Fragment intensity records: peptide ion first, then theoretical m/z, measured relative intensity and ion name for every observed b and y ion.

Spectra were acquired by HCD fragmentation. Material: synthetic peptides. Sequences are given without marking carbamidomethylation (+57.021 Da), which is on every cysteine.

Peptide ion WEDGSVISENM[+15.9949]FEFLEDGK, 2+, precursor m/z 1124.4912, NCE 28
204.134 21 y2
316.129 22 b2
319.161 23 y3
431.156 5 b3
448.204 27 y4
561.288 27 y5
674.278 18 b6
708.356 27 y6
787.362 16 b7
837.399 19 y7
984.467 14 y8
1131.503 11 y9
1245.546 22 y10
1374.588 21 y11
1461.620 100 y12
1574.704 45 y13
1673.773 13 y14
1932.853 6 y17

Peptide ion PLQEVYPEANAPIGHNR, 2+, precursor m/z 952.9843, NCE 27
175.119 2 y1
211.144 3 b2
289.162 4 y2
339.203 22 b3
426.221 2 y3
468.245 31 b4
483.242 6 y4
567.314 47 b5
588.299 2 y11²⁺
669.831 4 y12²⁺
693.379 17 y6
719.365 2 y13²⁺
730.377 47 b6
764.416 6 y7
783.887 2 y14²⁺
827.430 2 b7
847.916 12 y15²⁺
878.459 7 y8
904.458 5 y16²⁺
949.496 8 y9
956.472 3 b8
1027.510 3 b9
1078.539 3 y10
1141.552 2 b10
1175.592 100 y11
1212.589 6 b11
1338.655 48 y12
1437.723 8 y13
1566.766 5 y14

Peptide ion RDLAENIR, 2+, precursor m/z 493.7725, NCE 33
175.119 100 y1
272.135 18 b2
288.203 9 y2
293.153 2 b5²⁺
385.219 15 b3
402.246 19 y3
456.257 16 b4
531.289 7 y4
585.299 27 b5
602.326 18 y5
699.342 46 b6
715.410 34 y6
812.426 24 b7
830.437 36 y7

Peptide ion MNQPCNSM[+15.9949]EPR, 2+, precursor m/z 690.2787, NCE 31
246.091 27 b2
272.172 23 y2
374.149 19 b3
401.214 4 y3
455.181 4 y7²⁺
503.708 29 y8²⁺
548.250 4 y4
567.737 2 y9²⁺
635.282 8 y5
749.325 7 y6
909.355 9 y7
1006.408 100 y8
1134.467 4 y9

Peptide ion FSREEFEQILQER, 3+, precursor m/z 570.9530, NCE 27
175.119 5 y1
235.108 1 b2
273.156 8 y4²⁺
304.162 9 y2
325.151 2 b5²⁺
329.698 4 y5²⁺
391.209 2 b3
393.727 2 y6²⁺
398.685 4 b6²⁺
432.220 38 y3
463.206 15 b7²⁺
520.251 2 b4
527.235 25 b8²⁺
545.304 100 y4
583.777 7 b9²⁺
649.294 18 b5
658.388 48 y5
738.876 2 y11²⁺
782.392 3 y12²⁺
786.447 22 y6
796.362 23 b6
915.489 4 y7
925.405 25 b7
1053.464 35 b8
1166.548 7 b9

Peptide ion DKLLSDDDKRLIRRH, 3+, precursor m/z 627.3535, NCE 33
156.077 100 y1
244.129 37 b2
357.213 26 b3
470.297 16 b4
489.825 50 y7²⁺
547.339 22 y8²⁺
604.852 16 y9²⁺
705.882 45 y11²⁺
762.424 71 y12²⁺
818.966 45 y13²⁺
862.992 8 b14²⁺

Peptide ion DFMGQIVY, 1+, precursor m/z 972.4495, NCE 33
182.081 4 y1
263.103 100 b2
281.150 7 y2
394.143 51 b3
451.165 40 b4
579.223 61 b5
692.307 38 b6

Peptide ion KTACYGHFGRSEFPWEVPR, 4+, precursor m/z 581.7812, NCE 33
175.119 53 y1
186.124 2 y3²⁺
230.150 7 b2
272.172 43 y2
371.240 59 y3
392.211 48 y6²⁺
409.684 7 b7²⁺
465.547 14 b12³⁺
465.745 3 y7²⁺
500.283 100 y4
514.570 16 b13³⁺
546.921 7 b14³⁺
548.607 12 y13³⁺
567.615 3 y14³⁺
573.783 5 y9²⁺
621.969 5 y15³⁺
624.281 2 b5
651.833 3 y10²⁺
675.313 24 y16³⁺
680.344 31 y11²⁺
686.362 59 y5
697.817 26 b12²⁺
698.992 19 y17³⁺
732.674 29 y18³⁺
753.878 57 y12²⁺
771.351 50 b13²⁺
783.415 36 y6
818.361 3 b7
819.878 3 b14²⁺
822.408 16 y13²⁺
850.918 31 y14²⁺
912.917 3 b15²⁺
930.483 5 y7
932.450 24 y15²⁺
1012.465 19 y16²⁺
1047.984 3 y17²⁺

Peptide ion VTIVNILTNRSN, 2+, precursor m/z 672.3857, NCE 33
133.061 16 y1
201.123 29 b2
220.093 2 y2
314.207 21 b3
376.194 7 y3
413.276 9 b4
490.237 17 y4
527.319 9 b5
572.328 5 y10²⁺
591.284 56 y5
640.403 7 b6
704.369 100 y6
817.453 35 y7
931.496 100 y8
1030.564 56 y9
1124.679 2 b10
1143.648 18 y10
1211.711 1 b11
1244.696 5 y11

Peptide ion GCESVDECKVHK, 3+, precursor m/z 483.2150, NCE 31
147.113 20 y1
218.059 61 b2
284.172 20 y2
336.187 5 y5²⁺
347.102 4 b3
383.240 9 y3
400.708 10 y6²⁺
434.134 2 b4
458.221 34 y7²⁺
507.755 25 y8²⁺
511.335 6 y4
551.271 75 y9²⁺
615.793 100 y10²⁺
671.366 15 y5
800.408 12 y6
915.435 39 y7
1014.504 6 y8